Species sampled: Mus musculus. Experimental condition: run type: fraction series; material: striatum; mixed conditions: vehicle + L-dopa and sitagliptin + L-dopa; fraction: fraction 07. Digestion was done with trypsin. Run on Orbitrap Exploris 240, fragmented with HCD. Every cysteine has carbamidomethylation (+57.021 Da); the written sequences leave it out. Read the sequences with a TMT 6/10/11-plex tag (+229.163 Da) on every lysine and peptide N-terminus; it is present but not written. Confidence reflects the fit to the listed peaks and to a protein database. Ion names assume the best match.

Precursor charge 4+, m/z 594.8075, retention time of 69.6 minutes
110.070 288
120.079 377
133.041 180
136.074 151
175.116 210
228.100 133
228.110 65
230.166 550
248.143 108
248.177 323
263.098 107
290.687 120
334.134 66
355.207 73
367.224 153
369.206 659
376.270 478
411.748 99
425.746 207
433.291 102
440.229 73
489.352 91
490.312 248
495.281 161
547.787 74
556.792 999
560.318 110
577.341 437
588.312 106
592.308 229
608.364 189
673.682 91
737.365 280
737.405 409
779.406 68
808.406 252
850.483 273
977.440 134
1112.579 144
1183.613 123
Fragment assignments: 110.070 [Imm-H]; 120.079 [Imm-F]; 133.041 [Imm-C(cam)]; 230.166 [cleaved tag]; 248.143 [b2++]; 263.098 [int. FD]; 334.134 [int. FDA]; 367.224 [b1+]; 369.206 [b4++]; 376.270 [y1+]; 425.746 [b5++]; 490.312 [y2+]; 495.281 [b2+]; 547.787 [b7-H2O++]; 556.792 [b7++]; 560.318 [y3-NH3+]; 577.341 [y3+]; 592.308 [b8++]; 608.364 [b3+]; 737.365 [y4+]; 737.405 [b4+]; 808.406 [y5+]; 850.483 [b5+]; 1112.579 [b7+]; 1183.613 [b8+]
Possible identities:
* HQLEIFDALGSQACSNK | very high
Mods: only the fixed ones
Elemental formula: C97[13C]8H168N26[15N]2O32S
Monoisotopic mass: 2375.2309 Da
Precursor mass error: -12.6 ppm
Share of listed intensity explained: 79%
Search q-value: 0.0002
Protein: Microtubule-actin cross-linking factor 1, isoforms 1/2/3/4 (Macf1, Q9QXZ0)
Location: 4995-5011
Protein's organism: Mus musculus
Precursor neutral mass: 2375.201 Da
Stretches of unproven order: F6-D7, L9-Q12